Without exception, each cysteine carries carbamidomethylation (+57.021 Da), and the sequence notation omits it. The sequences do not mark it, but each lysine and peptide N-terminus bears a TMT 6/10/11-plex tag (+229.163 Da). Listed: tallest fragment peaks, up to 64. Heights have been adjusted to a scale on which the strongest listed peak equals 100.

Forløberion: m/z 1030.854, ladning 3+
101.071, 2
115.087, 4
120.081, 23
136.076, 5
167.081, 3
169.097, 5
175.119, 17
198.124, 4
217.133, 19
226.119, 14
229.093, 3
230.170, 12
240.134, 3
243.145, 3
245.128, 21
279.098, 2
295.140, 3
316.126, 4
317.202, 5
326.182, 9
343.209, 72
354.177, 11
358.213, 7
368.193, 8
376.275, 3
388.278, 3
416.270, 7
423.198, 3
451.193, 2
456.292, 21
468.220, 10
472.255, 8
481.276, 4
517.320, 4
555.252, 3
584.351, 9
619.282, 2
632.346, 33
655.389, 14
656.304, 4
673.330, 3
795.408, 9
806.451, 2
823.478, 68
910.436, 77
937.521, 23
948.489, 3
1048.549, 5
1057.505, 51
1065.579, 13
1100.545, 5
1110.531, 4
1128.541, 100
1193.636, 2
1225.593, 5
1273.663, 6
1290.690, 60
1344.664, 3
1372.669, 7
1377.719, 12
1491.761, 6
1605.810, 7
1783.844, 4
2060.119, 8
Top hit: SVTDYDFAPFLNNSPQQNPAAQIPAR - firm
Modified residues: only the fixed ones; Cleavages seen: 23 of 25; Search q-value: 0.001; Source protein: Unconventional myosin-VI (MYO6, Q9UM54); Protein's organism: Homo sapiens; Precursor neutral mass: 3089.540 Da; Order taken from the database: P19-A20, P24-A25
Annotation:
y1	175.12
y3	343.21
y4	456.29
y5	584.35
y6	655.39
y8	823.48
y9	937.52
y10	1065.58
y11	1193.64
y12	1290.69
y13	1377.72
y14	1491.76
y15	1605.81
b1	317.20
b2	416.27
b3	517.32
b4	632.35
b5	795.41
b6	910.44
b7	1057.51
b8	1128.54
b9	1225.59
b10	1372.67
y3-NH3	326.18
y8-NH3	806.45
y10-NH3	1048.55
y12-NH3	1273.66
b8-H2O	1110.53
b14-NH3	1783.84
a2	388.28
a8	1100.55
a10	1344.66
AP internal	169.10
PQ-CO internal	198.12
PF-CO internal	217.13
PQ internal	226.12
NN internal	229.09
PAA internal	240.13
PF internal	245.13
DY internal	279.10
NNS internal	316.13
PQQ internal	354.18
PFL internal	358.21
PAAQ internal	368.19
PQQN internal	468.22
PFLN internal	472.26
PAAQI internal	481.28
PFLNNS internal	673.33
imm(Q)	101.07
imm(F)	120.08
imm(Y)	136.08
intact tag	230.17

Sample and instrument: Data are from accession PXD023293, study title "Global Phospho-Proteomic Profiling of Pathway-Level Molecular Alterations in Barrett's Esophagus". The material is from Homo sapiens. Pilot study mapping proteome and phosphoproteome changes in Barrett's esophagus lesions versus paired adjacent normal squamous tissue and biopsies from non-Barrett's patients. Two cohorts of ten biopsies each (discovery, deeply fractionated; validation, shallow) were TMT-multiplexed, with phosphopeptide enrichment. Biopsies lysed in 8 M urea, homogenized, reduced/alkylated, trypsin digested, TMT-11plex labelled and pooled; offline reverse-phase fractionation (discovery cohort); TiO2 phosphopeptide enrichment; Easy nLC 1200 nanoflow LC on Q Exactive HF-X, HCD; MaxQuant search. Sample details: material: esophageal biopsy; multiplexed: Barrett's esophagus, paired adjacent normal and non-Barrett's control biopsies. Cleavage enzyme: trypsin. Acquisition was done on Q Exactive HF-X. Charge deconvolution was applied to those fragments whose charge was readable.